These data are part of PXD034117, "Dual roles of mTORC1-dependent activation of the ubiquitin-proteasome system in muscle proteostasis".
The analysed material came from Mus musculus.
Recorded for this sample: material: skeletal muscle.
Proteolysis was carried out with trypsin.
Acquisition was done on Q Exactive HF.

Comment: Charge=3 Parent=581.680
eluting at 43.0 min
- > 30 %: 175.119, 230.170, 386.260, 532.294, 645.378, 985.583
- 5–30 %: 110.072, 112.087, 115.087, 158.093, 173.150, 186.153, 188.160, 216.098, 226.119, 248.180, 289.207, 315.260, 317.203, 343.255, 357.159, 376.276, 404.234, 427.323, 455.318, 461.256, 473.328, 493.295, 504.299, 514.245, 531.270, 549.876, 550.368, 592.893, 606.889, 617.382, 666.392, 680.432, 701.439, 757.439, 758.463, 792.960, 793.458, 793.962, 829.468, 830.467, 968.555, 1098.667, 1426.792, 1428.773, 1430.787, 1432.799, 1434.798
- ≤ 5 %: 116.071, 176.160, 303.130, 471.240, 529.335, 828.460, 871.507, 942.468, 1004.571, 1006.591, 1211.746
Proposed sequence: [+229.1629]-SSGALLPK[+229.1629]PQMR, probability 0.90
Molecular formula: C71[13C]8H137N19[15N]2O20S; Intensity explained: 67%; Backbone bonds with an ion: 8 of 11; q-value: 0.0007; Residues the ladder does not order: P7-K8, P9-M11
Fragment assignments:
175.119	y(1)
531.270	y(4)
985.583	y(6)
493.295	y(6)++
1098.667	y(7)
1211.746	y(8)
317.203	b(1)
404.234	b(2)
461.256	b(3)
532.294	b(4)
645.378	b(5)
758.463	b(6)
606.889	b(8)++
158.093	y(1)-NH3
514.245	y(4)-NH3
871.507	y(5)-NH3
968.555	y(6)-NH3
289.207	a(1)
504.299	a(4)
617.382	a(5)
216.098	int SGA
226.119	int PQ
357.159	int PQM
427.323	int PK[+229.1629]-CO
455.318	int PK[+229.1629]
680.432	int PK[+229.1629]PQ
112.087	immonium R-NH3
230.170	tag ion